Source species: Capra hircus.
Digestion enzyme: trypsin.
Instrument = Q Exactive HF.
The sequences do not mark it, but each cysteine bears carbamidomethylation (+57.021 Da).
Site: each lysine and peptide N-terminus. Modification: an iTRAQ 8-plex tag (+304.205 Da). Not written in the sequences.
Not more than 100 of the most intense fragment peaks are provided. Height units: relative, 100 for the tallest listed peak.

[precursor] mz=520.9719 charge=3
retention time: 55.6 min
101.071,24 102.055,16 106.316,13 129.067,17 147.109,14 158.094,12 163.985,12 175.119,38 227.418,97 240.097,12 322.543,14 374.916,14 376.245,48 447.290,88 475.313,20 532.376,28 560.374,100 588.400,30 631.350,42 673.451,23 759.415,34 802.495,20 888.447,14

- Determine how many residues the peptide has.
  The peptide is 12 residues long.

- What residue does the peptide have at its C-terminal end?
  Arginine, R.

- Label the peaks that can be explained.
  - 175.12: y1+ +R
- 631.35: y6+
- 759.42: y7+ +Q
- 888.45: y8+ +E
- 376.25: b1+ +A
- 447.29: b2+ +A
- 560.37: b3+ +L
- 673.45: b4+ +L
- 802.50: b5+ +E
- 158.09: y1-NH3+
- 532.38: a3+
- 101.07: immonium Q
- 102.06: immonium E

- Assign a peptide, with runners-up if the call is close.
  1. AALLEQALSNAR (prob. 0.99)